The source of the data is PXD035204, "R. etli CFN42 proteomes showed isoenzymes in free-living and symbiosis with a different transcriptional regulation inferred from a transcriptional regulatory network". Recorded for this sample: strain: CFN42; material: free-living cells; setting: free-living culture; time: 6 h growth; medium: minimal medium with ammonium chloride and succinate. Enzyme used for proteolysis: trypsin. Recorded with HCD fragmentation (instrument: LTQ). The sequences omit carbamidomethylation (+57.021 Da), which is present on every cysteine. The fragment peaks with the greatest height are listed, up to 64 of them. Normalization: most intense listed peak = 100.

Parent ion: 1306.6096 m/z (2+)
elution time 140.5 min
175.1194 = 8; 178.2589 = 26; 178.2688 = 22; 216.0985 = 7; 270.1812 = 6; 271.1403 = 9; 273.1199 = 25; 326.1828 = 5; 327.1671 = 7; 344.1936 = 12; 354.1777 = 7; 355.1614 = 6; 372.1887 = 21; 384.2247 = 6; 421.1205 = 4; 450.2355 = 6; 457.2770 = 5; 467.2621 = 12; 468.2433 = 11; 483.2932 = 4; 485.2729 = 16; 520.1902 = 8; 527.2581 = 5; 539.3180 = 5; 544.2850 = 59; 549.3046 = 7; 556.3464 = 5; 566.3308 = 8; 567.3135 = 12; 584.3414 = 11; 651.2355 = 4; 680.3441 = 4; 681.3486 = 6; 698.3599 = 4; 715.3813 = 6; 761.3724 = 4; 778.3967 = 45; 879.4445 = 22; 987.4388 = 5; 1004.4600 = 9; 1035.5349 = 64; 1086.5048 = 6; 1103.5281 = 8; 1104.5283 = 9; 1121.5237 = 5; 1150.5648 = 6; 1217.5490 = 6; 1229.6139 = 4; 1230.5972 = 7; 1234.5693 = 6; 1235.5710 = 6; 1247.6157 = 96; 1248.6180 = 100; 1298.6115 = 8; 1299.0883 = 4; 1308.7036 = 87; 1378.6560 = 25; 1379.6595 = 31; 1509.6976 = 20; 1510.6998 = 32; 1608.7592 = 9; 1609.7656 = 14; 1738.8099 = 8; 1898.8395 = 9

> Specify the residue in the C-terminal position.
R = arginine.

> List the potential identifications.
TNGVLVMCEVMMPDGVTPHPSNAR
P(correct): 99%

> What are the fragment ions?
1248.62 [y12+ isotope], 1247.62 [y12+], 1035.53 [y10+], 544.29 [y5+], 778.40 [y7+], 1510.70 [y14+ isotope], 1379.66 [y13+ isotope], 1378.66 [y13+], 273.12 [b3+], 879.44 [y8+], 372.19 [b4+], 1509.70 [y14+], 485.27 [b5+], 1609.77 [y15+ isotope], 344.19 [a4+], 467.26 [b5-H2O+], 567.31 [b6-NH3+], 468.24 [b5-NH3+], 584.34 [b6+], 271.14 [int(NGV)], 1608.76 [y15+], 1004.46 [b9+], 1104.53 [b10+ isotope], 1103.53 [b10+], 566.33 [b6-H2O+], 175.12 [y1+], 520.19 [int(VMCE)], 1230.60 [y12-NH3+], 354.18 [b4-H2O+], 216.10 [b2+], 355.16 [b4-NH3+], 1235.57 [b11+ isotope], 270.18 [int(GVL)], 1086.50 [b10-NH3+], 1234.57 [b11+], 1217.55 [b11-NH3+], 384.22 [int(NGVL)], 715.38 [b7+], 681.35 [y6+], 1150.56 [y11+], 457.28 [a5+], 987.44 [b9-NH3+], 556.35 [a6+], 527.26 [y5-NH3+], 698.36 [b7-NH3+], 1229.61 [y12-H2O+], 421.12 [int(MCE)], 761.37 [y7-NH3+]

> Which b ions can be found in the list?
b2, b3, b4, b5, b6, b7, b9, b10 and b11.

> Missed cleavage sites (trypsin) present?
No, none.